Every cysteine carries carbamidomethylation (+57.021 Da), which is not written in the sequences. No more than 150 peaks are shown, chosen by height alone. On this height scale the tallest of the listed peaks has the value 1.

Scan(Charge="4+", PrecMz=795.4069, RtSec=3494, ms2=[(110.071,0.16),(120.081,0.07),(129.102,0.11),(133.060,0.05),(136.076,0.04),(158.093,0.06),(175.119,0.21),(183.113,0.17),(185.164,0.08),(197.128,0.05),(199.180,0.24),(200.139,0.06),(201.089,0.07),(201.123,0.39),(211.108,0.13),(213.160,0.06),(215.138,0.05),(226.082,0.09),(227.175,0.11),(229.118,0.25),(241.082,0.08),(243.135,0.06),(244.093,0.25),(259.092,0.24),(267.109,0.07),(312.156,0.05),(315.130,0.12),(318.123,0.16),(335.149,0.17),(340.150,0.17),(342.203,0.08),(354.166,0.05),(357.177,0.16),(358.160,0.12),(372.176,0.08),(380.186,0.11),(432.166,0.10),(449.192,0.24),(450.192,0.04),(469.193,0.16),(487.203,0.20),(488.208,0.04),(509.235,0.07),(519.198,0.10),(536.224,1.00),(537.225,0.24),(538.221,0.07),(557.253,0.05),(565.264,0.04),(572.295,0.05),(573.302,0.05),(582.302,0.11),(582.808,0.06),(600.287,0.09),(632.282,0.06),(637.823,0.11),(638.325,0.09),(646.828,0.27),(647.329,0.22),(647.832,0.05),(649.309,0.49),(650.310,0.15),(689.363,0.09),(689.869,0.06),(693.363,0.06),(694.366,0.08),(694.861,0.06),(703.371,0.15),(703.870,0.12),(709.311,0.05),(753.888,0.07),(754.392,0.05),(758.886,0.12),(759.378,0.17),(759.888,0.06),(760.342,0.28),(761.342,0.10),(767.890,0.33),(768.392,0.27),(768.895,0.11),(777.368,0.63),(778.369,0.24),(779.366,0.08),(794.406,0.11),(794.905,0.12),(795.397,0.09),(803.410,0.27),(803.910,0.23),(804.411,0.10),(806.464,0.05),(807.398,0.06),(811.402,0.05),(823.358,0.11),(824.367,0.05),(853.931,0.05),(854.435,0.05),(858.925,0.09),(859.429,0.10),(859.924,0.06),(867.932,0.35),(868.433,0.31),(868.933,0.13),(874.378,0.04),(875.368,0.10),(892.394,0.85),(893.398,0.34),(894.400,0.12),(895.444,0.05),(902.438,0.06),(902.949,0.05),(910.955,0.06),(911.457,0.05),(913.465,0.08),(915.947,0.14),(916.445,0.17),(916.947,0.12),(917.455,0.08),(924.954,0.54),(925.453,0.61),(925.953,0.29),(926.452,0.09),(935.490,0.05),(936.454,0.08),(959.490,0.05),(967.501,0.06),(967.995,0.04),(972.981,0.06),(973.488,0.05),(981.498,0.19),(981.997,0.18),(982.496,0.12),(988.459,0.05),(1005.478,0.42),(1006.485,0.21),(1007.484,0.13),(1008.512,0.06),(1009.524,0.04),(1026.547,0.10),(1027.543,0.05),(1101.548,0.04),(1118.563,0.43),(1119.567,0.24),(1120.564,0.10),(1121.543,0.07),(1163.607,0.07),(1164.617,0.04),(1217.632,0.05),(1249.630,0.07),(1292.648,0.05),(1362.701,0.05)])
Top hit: EVEELKNAIHELEAENLVLIDQLSNCR (confidence 0.99)
PTMs: only the fixed ones
Molecular formula: C135H224N38O48S
Matched intensity: 87%
Bond coverage: 23 of 26
Precursor neutral mass: 3177.598 Da
Order not shown by the fragments: E1-V2, K6-A8
Ion assignments: 175.119 y1, 335.149 y2, 449.192 y3, 536.224 y4, 649.309 y5, 777.368 y6, 892.394 y7, 1005.478 y8, 1118.563 y9, 1217.632 y10, 1008.512 y17++, 229.118 b2, 358.160 b3, 487.203 b4, 600.287 b5, 913.465 b8, 1026.547 b9, 1163.607 b10, 582.302 b10++, 1292.648 b11, 646.828 b11++, 703.371 b12++, 767.890 b13++, 803.410 b14++, 867.932 b15++, 924.954 b16++, 981.498 b17++, 158.093 y1-NH3, 318.123 y2-NH3, 432.166 y3-NH3, 519.198 y4-NH3, 632.282 y5-NH3, 760.342 y6-NH3, 380.186 y6-H2O++, 874.378 y7-H2O, 875.368 y7-NH3, 988.459 y8-NH3, 211.108 b2-H2O, 340.150 b3-H2O, 469.193 b4-H2O, 573.302 b10-H2O++, 637.823 b11-H2O++, 694.366 b12-H2O++, 758.886 b13-H2O++, 759.378 b13-NH3++, 858.925 b15-H2O++, 915.947 b16-H2O++, 916.445 b16-NH3++, 972.981 b17-NH3++, 201.123 a2, 572.295 a5, 185.164 int. LV-CO, 199.180 int. LI-CO, 201.089 int. EA, 213.160 int. LV, 215.138 int. EL-CO, 226.082 int. EN-H2O, 227.175 int. LI, 241.082 int. EE-H2O, 243.135 int. EL, 244.093 int. EN, 259.092 int. EE, 267.109 int. HE, 315.130 int. AEN, 342.203 int. LID, 354.166 int. EEL-H2O, 357.177 int. ENL, 372.176 int. EEL, 509.235 int. HELE, 110.071 imm(H), 450.192 y3 isotope, 488.208 b4 isotope, 537.225 y4 isotope, 582.808 b10++ isotope, 638.325 b11-H2O++ isotope, 647.329 b11++ isotope, 647.832 b11++ 2nd isotope, 650.310 y5 isotope, 694.861 b12-H2O++ isotope, 703.870 b12++ isotope, 761.342 y6-NH3 isotope, 768.392 b13++ isotope, 768.895 b13++ 2nd isotope, 778.369 y6 isotope, 779.366 y6 2nd isotope, 803.910 b14++ isotope, 804.411 b14++ 2nd isotope, 859.429 b15-H2O++ isotope, 859.924 b15-H2O++ 2nd isotope, 868.433 b15++ isotope, 868.933 b15++ 2nd isotope, 893.398 y7 isotope, 894.400 y7 2nd isotope, 916.947 b16-NH3++ isotope, 917.455 b16-NH3++ 2nd isotope, 925.453 b16++ isotope, 925.953 b16++ 2nd isotope, 926.452 b16++ 3rd isotope, 973.488 b17-NH3++ isotope, 981.997 b17++ isotope, 982.496 b17++ 2nd isotope, 1006.485 y8 isotope, 1007.484 y8 2nd isotope, 1027.543 b9 isotope, 1119.567 y9 isotope, 1120.564 y9 2nd isotope, 1164.617 b10 isotope

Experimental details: The sample: run type: standard. Fragmented by HCD. These are synthetic peptides, not a digest.